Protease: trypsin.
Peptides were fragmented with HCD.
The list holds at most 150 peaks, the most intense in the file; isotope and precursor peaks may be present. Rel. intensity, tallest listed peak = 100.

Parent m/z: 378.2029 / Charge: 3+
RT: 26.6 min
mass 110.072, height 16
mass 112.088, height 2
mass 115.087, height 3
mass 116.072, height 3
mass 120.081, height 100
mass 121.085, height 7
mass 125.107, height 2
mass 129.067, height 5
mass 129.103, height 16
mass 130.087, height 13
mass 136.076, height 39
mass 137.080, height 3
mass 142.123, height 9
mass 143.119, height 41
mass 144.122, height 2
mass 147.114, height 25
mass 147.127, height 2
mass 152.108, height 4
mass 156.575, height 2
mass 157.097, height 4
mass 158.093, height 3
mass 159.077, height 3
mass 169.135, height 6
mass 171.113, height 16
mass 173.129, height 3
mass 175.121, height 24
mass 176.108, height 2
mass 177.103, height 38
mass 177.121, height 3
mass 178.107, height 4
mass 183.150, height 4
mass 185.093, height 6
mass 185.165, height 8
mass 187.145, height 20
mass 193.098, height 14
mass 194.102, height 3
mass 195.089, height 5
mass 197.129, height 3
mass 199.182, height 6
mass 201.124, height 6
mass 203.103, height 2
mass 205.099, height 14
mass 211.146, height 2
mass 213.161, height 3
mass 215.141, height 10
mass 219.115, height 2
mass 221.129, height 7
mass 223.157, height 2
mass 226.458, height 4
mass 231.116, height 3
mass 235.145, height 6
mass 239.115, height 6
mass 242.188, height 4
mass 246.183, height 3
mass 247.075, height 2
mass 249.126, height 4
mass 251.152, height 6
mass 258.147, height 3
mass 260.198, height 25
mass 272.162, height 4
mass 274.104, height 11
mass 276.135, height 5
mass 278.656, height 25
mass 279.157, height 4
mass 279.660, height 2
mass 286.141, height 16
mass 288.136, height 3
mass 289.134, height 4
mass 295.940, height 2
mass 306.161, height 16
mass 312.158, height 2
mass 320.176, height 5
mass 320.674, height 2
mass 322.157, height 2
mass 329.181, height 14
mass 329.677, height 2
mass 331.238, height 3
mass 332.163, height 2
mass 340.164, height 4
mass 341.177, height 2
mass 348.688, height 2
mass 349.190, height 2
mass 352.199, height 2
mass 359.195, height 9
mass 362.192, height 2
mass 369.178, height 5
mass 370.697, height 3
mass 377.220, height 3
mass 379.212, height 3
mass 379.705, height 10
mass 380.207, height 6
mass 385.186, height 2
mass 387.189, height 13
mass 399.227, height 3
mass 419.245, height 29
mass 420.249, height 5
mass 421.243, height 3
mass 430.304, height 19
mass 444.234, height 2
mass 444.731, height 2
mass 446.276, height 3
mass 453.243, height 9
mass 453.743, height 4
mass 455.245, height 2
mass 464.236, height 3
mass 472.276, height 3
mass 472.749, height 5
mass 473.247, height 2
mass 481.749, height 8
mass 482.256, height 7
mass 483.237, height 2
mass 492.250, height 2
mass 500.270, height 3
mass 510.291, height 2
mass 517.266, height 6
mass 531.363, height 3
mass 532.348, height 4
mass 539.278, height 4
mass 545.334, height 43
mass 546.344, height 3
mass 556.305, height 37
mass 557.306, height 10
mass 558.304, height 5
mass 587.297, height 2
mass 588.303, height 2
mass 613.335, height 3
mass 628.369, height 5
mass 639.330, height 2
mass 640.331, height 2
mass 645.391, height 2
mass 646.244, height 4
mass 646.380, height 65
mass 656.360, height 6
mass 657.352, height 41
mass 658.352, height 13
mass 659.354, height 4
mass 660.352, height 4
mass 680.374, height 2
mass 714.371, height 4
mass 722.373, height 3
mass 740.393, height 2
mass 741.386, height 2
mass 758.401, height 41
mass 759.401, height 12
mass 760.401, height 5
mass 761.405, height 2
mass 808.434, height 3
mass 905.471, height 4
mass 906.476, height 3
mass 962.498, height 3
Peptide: VAGFTTHLMR (almost certain)
Modifications: none
Calculated monoisotopic mass: 1131.5859 Da
Neutral mass: 1131.587 Da
Interpreted peaks:
* 110.072 = immonium H
* 112.088 = immonium R-NH3
* 120.081 = immonium F
* 121.085 = immonium F iso1
* 129.067 = int. AG
* 143.119 = a2
* 144.122 = a2 iso1
* 158.093 = y1-NH3
* 171.113 = b2
* 175.121 = y1
* 177.103 = int. GF-CO
* 178.107 = int. GF-CO iso1
* 185.093 = int. TT-H2O
* 203.103 = int. TT
* 205.099 = int. GF
* 221.129 = int. FT-CO
* 223.157 = int. HL-CO
* 239.115 = int. TH
* 249.126 = int. FT
* 251.152 = int. HL
* 276.135 = int. AGF
* 278.656 = y4^2
* 279.157 = y4^2 iso1
* 279.660 = y4^2 iso2
* 289.134 = y2-NH3
* 306.161 = y2
* 320.176 = y5-H2O^2
* 320.674 = y5-H2O^2 iso1
* 329.181 = y5^2
* 340.164 = int. TTH
* 352.199 = int. THL
* 370.697 = y6-H2O^2
* 419.245 = y3
* 420.249 = y3 iso1
* 444.234 = y7-H2O^2
* 444.731 = y7-NH3^2
* 453.243 = y7^2
* 453.743 = y7^2 iso1
* 472.749 = y8-H2O^2
* 473.247 = y8-H2O^2 iso1
* 481.749 = y8^2
* 483.237 = int. THLM
* 517.266 = y9^2
* 539.278 = y4-NH3
* 556.305 = y4
* 557.306 = y4 iso1
* 640.331 = y5-NH3
* 657.352 = y5
* 658.352 = y5 iso1
* 659.354 = y5 iso2
* 740.393 = y6-H2O
* 758.401 = y6
* 759.401 = y6 iso1
* 760.401 = y6 iso2
* 761.405 = y6 iso3
* 905.471 = y7
* 906.476 = y7 iso1
* 962.498 = y8